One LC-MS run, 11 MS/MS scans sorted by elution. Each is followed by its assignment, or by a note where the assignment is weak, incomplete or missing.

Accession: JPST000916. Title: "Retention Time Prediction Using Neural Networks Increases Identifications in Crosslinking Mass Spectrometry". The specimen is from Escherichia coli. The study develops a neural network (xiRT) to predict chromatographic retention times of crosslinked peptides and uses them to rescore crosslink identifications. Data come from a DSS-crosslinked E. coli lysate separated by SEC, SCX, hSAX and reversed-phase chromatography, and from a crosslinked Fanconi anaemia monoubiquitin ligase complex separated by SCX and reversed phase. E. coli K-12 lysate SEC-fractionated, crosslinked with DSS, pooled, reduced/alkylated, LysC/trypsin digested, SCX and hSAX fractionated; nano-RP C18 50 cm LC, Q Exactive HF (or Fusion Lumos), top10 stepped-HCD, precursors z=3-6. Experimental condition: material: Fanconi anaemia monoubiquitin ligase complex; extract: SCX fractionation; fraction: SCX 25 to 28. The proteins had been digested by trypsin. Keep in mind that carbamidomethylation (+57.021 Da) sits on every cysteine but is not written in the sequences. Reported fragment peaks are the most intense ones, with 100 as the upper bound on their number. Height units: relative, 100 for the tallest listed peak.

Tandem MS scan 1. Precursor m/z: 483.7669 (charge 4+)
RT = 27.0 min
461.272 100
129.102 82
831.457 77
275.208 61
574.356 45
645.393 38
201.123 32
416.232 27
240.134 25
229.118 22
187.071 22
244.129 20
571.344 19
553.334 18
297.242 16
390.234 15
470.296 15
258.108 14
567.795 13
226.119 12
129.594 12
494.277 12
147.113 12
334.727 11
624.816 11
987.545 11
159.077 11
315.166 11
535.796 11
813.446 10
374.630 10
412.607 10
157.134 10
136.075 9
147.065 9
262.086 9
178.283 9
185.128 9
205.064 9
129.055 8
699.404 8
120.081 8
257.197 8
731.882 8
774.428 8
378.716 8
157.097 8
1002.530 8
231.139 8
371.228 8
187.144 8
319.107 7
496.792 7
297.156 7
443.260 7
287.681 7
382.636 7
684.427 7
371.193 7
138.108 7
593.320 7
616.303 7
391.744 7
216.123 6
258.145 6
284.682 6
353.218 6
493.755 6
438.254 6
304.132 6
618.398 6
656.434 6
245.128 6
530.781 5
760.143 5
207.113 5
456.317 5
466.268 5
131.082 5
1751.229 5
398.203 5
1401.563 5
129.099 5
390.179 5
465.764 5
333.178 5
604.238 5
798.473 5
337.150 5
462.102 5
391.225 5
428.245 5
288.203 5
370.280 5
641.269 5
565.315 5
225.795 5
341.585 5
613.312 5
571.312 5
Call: VEKITLNM(+15.99)GVGEAIADKK
Match confidence: 0.99
Precursor mass error: -0.7 ppm
Organism: Escherichia coli
Neutral mass: 1931.038 Da
Fragment annotation: 461.272 [y4], 129.102 [y1-H2O], 831.457 [y8], 275.208 [y2], 574.356 [y5], 645.393 [y6], 201.123 [a2], 416.232 [y8(2+)], 240.134 [int EK-H2O], 229.118 [b2], 187.071 [int GE], 244.129 [int DK], 571.344 [b5], 553.334 [b5-H2O], 390.234 [y3], 470.296 [b4], 258.108 [int GEA], 567.795 [y11(2+)], 129.594 [y2-NH3(2+)], 494.277 [y10(2+)], 147.113 [y1], 624.816 [y12(2+)], 987.545 [y10], 159.077 [int GE-CO], 315.166 [int ADK], 535.796 [y11-CH4SO(2+)], 813.446 [y8-H2O], 157.134 [int AI-CO], 262.086 [int NM(+15.99)], 185.128 [int AI], 205.064 [int M(+15.99)G], 257.197 [y2-H2O], 731.882 [y14(2+)], 774.428 [y7], 378.716 [y7-H2O(2+)], 157.097 [int GV], 1002.530 [b9], 231.139 [y4(2+)], 371.228 [int EKI], 319.107 [int NM(+15.99)G], 443.260 [y4-H2O], 287.681 [y5(2+)], 684.427 [b6], 371.193 [int GEAI], 138.108 [y2(2+)], 616.303 [y12-NH3(2+)], 258.145 [int EK], 353.218 [int EKI-H2O], 304.132 [int M(+15.99)GV], 656.434 [a6], 456.317 [int KITL], 466.268 [y9(2+) 13C], 465.764 [y9(2+)], 798.473 [b7], 391.225 [b7-NH3(2+)]

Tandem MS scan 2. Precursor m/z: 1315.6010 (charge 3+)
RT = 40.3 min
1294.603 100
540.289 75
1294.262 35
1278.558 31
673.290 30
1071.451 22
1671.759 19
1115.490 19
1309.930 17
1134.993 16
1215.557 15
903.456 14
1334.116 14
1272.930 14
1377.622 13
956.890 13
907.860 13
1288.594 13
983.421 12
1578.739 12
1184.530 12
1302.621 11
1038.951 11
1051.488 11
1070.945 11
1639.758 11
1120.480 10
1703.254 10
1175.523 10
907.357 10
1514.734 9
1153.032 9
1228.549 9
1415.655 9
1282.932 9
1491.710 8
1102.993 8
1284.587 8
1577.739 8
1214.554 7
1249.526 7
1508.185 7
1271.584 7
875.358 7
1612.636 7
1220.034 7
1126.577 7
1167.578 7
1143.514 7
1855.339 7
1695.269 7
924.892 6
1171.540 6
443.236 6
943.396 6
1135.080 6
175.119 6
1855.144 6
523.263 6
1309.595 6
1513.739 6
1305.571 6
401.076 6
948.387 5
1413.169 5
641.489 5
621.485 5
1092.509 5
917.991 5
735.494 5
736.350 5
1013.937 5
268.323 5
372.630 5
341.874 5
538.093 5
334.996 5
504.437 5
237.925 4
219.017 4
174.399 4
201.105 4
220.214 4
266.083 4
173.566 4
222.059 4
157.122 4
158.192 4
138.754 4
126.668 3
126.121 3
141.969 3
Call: TREGNDFYHEM(+15.99)TDSNVIDKVSLVYGQM(+15.99)NEPPGNR
Match confidence: 0.99
Precursor mass error: +1.8 ppm
Organism: Escherichia coli
Neutral mass: 3943.781 Da
Fragment annotation: 1294.603 [prec-CH4SO(3+) 13C], 540.289 [y5], 1294.262 [prec-CH4SO(3+)], 1278.558 [y11], 673.290 [b6], 1071.451 [b18(2+) 13C], 1115.490 [y10], 1309.930 [prec-NH3(3+)], 1134.993 [b19(2+)], 1334.116 [b23(2+)], 1377.622 [y12], 956.890 [b16(2+)], 907.860 [b15(2+) 13C], 983.421 [b8], 1578.739 [y14 13C], 1184.530 [b20(2+)], 1051.488 [y10-CH4SO], 1070.945 [b18(2+)], 1120.480 [b9], 1703.254 [b29(2+)], 1175.523 [b20-H2O(2+)], 907.357 [b15(2+)], 1514.734 [y14-CH4SO 13C], 1415.655 [b24(2+)], 1284.587 [b22(2+)], 1577.739 [y14], 1214.554 [y11-CH4SO], 1249.526 [b10], 1508.185 [b26(2+)], 1612.636 [b13], 443.236 [y4], 175.119 [y1], 523.263 [y5-NH3], 1309.595 [prec-H2O(3+)], 1513.739 [y14-CH4SO], 948.387 [b16-NH3(2+)], 1413.169 [y25(2+)]

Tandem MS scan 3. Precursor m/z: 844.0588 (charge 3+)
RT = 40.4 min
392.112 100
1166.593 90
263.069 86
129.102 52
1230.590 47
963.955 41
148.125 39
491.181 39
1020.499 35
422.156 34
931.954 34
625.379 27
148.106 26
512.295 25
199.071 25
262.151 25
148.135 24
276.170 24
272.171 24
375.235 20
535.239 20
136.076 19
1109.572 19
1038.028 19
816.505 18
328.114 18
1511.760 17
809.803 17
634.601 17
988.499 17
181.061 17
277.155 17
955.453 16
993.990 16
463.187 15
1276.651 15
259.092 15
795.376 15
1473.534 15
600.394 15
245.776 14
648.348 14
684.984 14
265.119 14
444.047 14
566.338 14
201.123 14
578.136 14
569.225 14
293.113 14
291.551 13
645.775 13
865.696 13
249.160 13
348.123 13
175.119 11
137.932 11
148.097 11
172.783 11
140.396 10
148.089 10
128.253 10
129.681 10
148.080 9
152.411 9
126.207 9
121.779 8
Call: M(+15.99)DEVIYEEFKGTGNM(+15.99)ELHLSR
Match confidence: 0.99
Precursor mass error: +1.2 ppm
Organism: Escherichia coli
Neutral mass: 2529.155 Da
Fragment annotation: 392.112 [b3], 1166.593 [y11-CH4SO], 263.069 [b2], 1230.590 [y11], 963.955 [y16(2+)], 491.181 [b4], 1020.499 [y17(2+)], 422.156 [int YEE], 931.954 [y16-CH4SO(2+)], 625.379 [y5], 512.295 [y4], 199.071 [b2-CH4SO], 262.151 [y2], 375.235 [y3], 535.239 [int IYEE], 136.076 [imm Y], 1109.572 [y10-CH4SO], 328.114 [b3-CH4SO], 988.499 [y17-CH4SO(2+)], 463.187 [a4], 569.225 [int YEEF], 175.119 [y1]

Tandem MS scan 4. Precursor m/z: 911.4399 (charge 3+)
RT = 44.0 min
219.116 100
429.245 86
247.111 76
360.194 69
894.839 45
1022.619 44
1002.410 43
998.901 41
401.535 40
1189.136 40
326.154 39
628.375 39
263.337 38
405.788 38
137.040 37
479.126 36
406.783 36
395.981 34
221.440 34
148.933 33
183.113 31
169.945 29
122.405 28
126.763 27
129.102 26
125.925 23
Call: M(+15.99)VLSGEGSDEVFGGYLYFHKAPNAK
Match confidence: 0.60
Neutral mass: 2731.298 Da
Fragment annotation: 219.116 [a2], 429.245 [y4], 247.111 [b2], 360.194 [b3], 628.375 [y6], 183.113 [b2-CH4SO], 129.102 [y1-H2O]

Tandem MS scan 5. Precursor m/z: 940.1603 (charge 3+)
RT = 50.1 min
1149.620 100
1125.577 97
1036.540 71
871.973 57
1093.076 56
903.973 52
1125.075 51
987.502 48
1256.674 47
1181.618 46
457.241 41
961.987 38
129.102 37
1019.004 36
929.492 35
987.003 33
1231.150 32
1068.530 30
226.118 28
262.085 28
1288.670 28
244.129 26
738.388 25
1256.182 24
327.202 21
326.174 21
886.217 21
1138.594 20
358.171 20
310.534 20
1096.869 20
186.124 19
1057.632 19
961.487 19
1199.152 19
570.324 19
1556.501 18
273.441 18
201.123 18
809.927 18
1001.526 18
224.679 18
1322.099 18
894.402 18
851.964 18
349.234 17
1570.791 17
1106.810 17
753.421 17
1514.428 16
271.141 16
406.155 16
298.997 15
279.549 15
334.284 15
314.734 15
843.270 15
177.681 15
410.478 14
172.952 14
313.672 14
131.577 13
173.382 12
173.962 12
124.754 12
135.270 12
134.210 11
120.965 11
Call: DKNVLLVDDSIVRGTTSEQIIEM(+15.99)AR
Match confidence: 0.90
Precursor mass error: +1.7 ppm
Organism: Escherichia coli
Neutral mass: 2817.459 Da
Fragment annotation: 1149.620 [y21-CH4SO(2+)], 1125.577 [y20(2+) 13C], 1036.540 [y19-CH4SO(2+)], 871.973 [y16-CH4SO(2+)], 1093.076 [y20-CH4SO(2+)], 903.973 [y16(2+)], 1125.075 [y20(2+)], 987.502 [y18-CH4SO(2+) 13C], 1181.618 [y21(2+)], 457.241 [b4], 961.987 [y17(2+) 13C], 1019.004 [y18(2+)], 929.492 [y17-CH4SO(2+)], 987.003 [y18-CH4SO(2+)], 1231.150 [y22(2+)], 1068.530 [y19(2+)], 226.118 [b2-H2O], 244.129 [b2], 327.202 [int NVL], 358.171 [b3], 961.487 [y17(2+)], 1199.152 [y22-CH4SO(2+)], 570.324 [b5]

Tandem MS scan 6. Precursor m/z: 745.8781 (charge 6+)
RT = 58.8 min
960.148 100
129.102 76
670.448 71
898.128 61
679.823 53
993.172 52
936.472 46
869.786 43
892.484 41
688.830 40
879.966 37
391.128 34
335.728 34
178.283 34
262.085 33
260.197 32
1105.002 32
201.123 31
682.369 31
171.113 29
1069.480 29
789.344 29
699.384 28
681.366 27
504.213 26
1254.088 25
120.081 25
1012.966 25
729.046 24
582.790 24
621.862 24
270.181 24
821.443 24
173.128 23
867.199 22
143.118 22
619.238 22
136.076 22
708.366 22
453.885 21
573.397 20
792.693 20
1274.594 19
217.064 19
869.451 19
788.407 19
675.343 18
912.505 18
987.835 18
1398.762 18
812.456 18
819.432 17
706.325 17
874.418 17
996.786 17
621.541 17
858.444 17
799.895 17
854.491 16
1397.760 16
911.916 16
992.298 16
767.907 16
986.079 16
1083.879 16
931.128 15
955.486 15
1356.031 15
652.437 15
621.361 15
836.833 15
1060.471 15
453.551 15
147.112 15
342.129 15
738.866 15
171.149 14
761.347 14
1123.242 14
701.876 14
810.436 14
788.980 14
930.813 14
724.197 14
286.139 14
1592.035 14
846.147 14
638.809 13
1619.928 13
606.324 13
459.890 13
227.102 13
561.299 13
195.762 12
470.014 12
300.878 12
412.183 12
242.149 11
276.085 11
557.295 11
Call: M(+15.99)NELDGIKQFTTVVADSGDIESIRHYHPQDATTNPSLLLK
Match confidence: 0.90
Precursor mass error: +1.7 ppm
Organism: Escherichia coli
Neutral mass: 4469.225 Da
Fragment annotation: 960.148 [y26(3+)], 129.102 [y1-H2O], 670.448 [y6], 898.128 [y24(3+)], 993.172 [y27(3+)], 936.472 [y25(3+)], 688.830 [b12-H2O(2+)], 391.128 [b3], 335.728 [y6(2+)], 262.085 [b2], 260.197 [y2], 789.344 [b7], 699.384 [y13(2+)], 504.213 [b4], 120.081 [imm F], 270.181 [int VVA], 619.238 [b5], 136.076 [imm Y], 573.397 [y5], 1398.762 [y13 13C], 1397.760 [y13], 767.907 [y14(2+)], 652.437 [y6-H2O], 147.112 [y1], 761.347 [a7], 286.139 [int LDG], 412.183 [int PQDA]

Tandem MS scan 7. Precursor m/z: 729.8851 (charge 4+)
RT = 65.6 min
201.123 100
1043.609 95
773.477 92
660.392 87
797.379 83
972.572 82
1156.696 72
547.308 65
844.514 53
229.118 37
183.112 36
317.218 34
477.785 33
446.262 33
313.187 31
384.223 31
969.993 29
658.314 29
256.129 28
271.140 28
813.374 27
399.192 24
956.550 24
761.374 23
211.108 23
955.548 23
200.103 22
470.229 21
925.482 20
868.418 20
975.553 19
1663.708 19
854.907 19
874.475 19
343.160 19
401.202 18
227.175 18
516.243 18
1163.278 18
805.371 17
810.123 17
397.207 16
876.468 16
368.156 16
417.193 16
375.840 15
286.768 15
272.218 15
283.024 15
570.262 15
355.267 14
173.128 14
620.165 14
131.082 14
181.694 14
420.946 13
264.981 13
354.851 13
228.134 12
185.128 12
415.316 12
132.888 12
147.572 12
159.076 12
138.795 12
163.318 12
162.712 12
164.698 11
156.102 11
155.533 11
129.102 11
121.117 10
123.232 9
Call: EVASKANDAAGDGTTTATVLAQAIITEGLK
Match confidence: 0.90
Precursor mass error: +0.9 ppm
Organism: Escherichia coli
Neutral mass: 2915.511 Da
Fragment annotation: 201.123 [a2], 1043.609 [y10], 773.477 [y7], 660.392 [y6], 797.379 [b8-H2O], 972.572 [y9], 1156.696 [y11], 547.308 [y5], 844.514 [y8], 229.118 [b2], 317.218 [y3], 477.785 [y9-H2O(2+)], 446.262 [y4], 313.187 [int LAQ], 384.223 [int LAQA], 271.140 [int AQA], 399.192 [b8-H2O(2+)], 956.550 [y9-NH3 13C], 211.108 [b2-H2O], 955.548 [y9-NH3], 200.103 [int AQ], 470.229 [b10-H2O(2+)], 868.418 [b9-H2O], 401.202 [int ITEG], 227.175 [int II], 131.082 [int AS-CO], 185.128 [int LA], 159.076 [int AS], 129.102 [y1-H2O]

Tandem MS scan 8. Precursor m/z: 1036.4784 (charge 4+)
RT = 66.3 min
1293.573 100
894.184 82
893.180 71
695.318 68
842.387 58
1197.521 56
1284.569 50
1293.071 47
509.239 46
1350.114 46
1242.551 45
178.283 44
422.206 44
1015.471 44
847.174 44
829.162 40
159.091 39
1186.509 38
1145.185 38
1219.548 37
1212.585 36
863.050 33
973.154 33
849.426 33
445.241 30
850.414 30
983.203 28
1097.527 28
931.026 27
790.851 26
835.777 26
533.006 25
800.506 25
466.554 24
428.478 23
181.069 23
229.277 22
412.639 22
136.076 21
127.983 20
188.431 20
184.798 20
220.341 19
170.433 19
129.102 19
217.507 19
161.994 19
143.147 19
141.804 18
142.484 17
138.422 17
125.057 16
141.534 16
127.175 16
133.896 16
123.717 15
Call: IGEVHDGAATMDWMEQEQERGITITSAATTAFWSGM(+15.99)AK
Match confidence: 0.60
Neutral mass: 4141.884 Da
Fragment annotation: 1293.573 [b23(2+) 13C], 695.318 [y6], 842.387 [y7], 1197.521 [b12], 1284.569 [b23-NH3(2+)], 1293.071 [b23(2+)], 509.239 [y5], 1242.551 [b22(2+)], 422.206 [y4], 159.091 [imm W], 849.426 [y8-CH4SO], 445.241 [y5-CH4SO], 129.102 [y1-H2O]

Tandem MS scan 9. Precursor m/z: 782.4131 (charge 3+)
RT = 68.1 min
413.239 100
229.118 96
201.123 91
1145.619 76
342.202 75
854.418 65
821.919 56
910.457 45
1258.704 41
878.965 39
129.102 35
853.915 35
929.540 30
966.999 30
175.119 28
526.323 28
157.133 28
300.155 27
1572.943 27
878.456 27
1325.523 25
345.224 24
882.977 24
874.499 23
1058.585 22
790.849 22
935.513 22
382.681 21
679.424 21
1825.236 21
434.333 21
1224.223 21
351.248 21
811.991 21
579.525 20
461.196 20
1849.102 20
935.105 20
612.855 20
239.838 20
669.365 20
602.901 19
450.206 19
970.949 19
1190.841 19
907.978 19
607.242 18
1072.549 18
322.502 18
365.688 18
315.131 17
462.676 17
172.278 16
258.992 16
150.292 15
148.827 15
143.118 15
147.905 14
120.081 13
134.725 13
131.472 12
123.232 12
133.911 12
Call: DIIAILGM(+15.99)DELSEEDKLVVAR
Match confidence: 0.99
Precursor mass error: -0.9 ppm
Organism: Escherichia coli
Neutral mass: 2344.217 Da
Fragment annotation: 413.239 [b4], 229.118 [b2], 201.123 [a2], 1145.619 [y10], 342.202 [b3], 854.418 [y15(2+) 13C], 821.919 [y15-CH4SO(2+)], 910.457 [y16(2+)], 1258.704 [y11], 878.965 [y16-CH4SO(2+) 13C], 853.915 [y15(2+)], 929.540 [y8], 966.999 [y17(2+)], 175.119 [y1], 526.323 [b5], 878.456 [y16-CH4SO(2+)], 345.224 [y3], 1058.585 [y9]

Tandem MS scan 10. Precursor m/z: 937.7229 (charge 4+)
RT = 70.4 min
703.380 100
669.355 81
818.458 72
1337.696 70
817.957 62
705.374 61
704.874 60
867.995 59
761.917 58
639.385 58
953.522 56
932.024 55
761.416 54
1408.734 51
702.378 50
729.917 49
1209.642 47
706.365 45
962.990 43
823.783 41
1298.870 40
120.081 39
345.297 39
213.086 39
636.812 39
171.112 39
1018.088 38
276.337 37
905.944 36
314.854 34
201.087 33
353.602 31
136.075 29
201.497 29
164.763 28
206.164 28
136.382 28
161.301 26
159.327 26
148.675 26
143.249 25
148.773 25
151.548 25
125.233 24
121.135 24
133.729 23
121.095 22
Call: TPDKLFSFAESAEENGYQVIIAGAGGAAHLPGM(+15.99)IAAK
Match confidence: 0.60
Neutral mass: 3746.862 Da
Fragment annotation: 703.380 [y7], 669.355 [y15(2+)], 818.458 [y18(2+) 13C], 1337.696 [y15], 817.957 [y18(2+)], 705.374 [y16(2+) 13C], 704.874 [y16(2+)], 761.917 [y17(2+) 13C], 639.385 [y7-CH4SO], 953.522 [y9], 761.416 [y17(2+)], 1408.734 [y16], 702.378 [b6], 1209.642 [y13], 120.081 [imm F], 171.112 [a2], 136.075 [imm Y]

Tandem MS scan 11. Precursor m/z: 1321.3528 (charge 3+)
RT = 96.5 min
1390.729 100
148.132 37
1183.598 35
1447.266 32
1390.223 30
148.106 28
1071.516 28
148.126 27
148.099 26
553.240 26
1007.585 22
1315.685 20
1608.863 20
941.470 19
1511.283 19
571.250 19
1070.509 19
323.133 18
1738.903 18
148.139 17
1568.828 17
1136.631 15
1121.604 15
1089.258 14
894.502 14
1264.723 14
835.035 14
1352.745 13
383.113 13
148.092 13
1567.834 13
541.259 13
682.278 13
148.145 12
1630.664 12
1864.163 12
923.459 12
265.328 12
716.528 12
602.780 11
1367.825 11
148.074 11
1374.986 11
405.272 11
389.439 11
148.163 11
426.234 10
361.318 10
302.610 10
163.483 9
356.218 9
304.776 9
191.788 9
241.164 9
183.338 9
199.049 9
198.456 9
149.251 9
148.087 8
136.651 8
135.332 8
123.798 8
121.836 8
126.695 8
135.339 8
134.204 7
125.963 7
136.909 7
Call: (-17.03)-QPNFTEKLELPSLQDFGALLEEQSKEISTTIAFVR
Match confidence: 0.90
Precursor mass error: +0.1 ppm
Organism: Escherichia coli
Neutral mass: 3961.037 Da
Fragment annotation: 1183.598 [b10], 1390.223 [y25(2+)], 553.240 [b5-H2O], 1007.585 [y9], 1315.685 [prec-NH3(3+)], 1608.863 [y14], 941.470 [b8], 1511.283 [y27(2+)], 571.250 [b5], 1070.509 [b9], 323.133 [b3], 1136.631 [y10], 894.502 [y8], 1264.723 [y11], 1567.834 [y28(2+)], 541.259 [int PSLQD], 682.278 [b6-H2O], 923.459 [b8-H2O], 426.234 [int PSLQ], 356.218 [int LEL]